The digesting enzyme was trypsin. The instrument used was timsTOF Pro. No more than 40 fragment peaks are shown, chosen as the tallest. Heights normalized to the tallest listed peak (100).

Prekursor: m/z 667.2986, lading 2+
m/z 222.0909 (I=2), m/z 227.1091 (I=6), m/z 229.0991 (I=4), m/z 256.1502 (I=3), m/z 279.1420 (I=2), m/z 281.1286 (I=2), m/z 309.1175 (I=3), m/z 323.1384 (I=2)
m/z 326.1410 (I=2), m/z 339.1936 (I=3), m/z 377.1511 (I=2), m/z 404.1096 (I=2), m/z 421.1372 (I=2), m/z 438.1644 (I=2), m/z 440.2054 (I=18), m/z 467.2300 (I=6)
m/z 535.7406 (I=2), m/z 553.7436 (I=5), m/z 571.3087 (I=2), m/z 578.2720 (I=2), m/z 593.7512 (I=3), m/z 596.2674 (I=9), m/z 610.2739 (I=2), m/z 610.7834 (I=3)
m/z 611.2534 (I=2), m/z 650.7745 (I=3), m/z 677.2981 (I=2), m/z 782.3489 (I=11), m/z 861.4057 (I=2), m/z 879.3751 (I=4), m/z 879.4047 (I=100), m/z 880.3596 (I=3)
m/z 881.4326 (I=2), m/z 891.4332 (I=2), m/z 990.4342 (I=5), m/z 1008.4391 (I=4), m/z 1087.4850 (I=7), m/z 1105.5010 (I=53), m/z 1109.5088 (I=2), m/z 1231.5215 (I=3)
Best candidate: NNPEPWEEYR
How sure: 99%
Chemical formula: C59H80N16O20; Theoretical neutral mass: 1332.5735 Da; Observed mass: 1332.583 Da; Residues the ladder does not order: E8-R10
What each peak is: 879.4047 = y(6), 1105.5010 = y(8), 440.2054 = y(6)^2, 782.3489 = y(5), 596.2674 = y(4), 1087.4850 = y(8)-H2O, 467.2300 = y(3), 990.4342 = y(7)-H2O, 1008.4391 = y(7), 309.1175 = b(3)-NH3, 326.1410 = b(3), 861.4057 = y(6)-H2O, 610.2739 = y(9)^2, 438.1644 = b(4)-NH3